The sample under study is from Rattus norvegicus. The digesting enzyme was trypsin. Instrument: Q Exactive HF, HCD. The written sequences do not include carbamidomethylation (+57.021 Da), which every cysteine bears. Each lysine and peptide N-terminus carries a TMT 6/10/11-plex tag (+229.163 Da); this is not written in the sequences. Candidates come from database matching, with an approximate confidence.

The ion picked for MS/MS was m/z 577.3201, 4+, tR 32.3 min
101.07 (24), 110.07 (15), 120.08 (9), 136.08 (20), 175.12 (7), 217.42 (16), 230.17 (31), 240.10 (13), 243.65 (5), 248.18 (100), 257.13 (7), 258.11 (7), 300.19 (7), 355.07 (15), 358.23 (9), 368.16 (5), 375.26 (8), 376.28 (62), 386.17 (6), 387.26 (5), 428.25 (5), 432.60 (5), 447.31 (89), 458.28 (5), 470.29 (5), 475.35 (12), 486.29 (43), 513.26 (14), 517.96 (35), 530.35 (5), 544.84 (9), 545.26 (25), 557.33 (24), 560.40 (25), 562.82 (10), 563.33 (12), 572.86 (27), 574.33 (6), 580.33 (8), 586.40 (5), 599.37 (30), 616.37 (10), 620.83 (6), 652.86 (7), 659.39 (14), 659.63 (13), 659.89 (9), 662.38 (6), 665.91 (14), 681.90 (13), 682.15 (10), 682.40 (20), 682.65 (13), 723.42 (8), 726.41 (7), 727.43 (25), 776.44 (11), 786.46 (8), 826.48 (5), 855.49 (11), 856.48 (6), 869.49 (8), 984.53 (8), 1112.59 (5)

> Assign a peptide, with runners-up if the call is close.
1) QQLQQEQQYTNQLAK | 99%

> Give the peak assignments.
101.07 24 Q immonium
110.07 15 ?
120.08 9 ?
136.08 20 Y immonium
175.12 7 ?
217.42 16 ?
230.17 31 whole tag
240.10 13 ?
243.65 5 ?
248.18 100 ?
257.13 7 ?
258.11 7 ?
300.19 7 ?
355.07 15 ?
358.23 9 b1
368.16 5 internal-QQE-H2O
375.26 8 ?
376.28 62 y1
386.17 6 internal-QQE
387.26 5 ?
428.25 5 ?
432.60 5 ?
447.31 89 y2
458.28 5 ?
470.29 5 ?
475.35 12 ?
486.29 43 b2
513.26 14 ?
517.96 35 ?
530.35 5 ?
544.84 9 ?
545.26 25 ?
557.33 24 ?
560.40 25 y3
562.82 10 ?
563.33 12 ?
572.86 27 ?
574.33 6 ?
580.33 8 ?
586.40 5 ?
599.37 30 b3
616.37 10 ?
620.83 6 ?
652.86 7 y9-H2O^2
659.39 14 ?
659.63 13 ?
659.89 9 ?
662.38 6 ?
665.91 14 ?
681.90 13 ?
682.15 10 ?
682.40 20 ?
682.65 13 ?
723.42 8 ?
726.41 7 ?
727.43 25 b4
776.44 11 ?
786.46 8 ?
826.48 5 ?
855.49 11 b5
856.48 6 ?
869.49 8 ?
984.53 8 b6
1112.59 5 b7

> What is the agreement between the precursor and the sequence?
The error is +3.5 ppm, given a calculated m/z of 577.3181.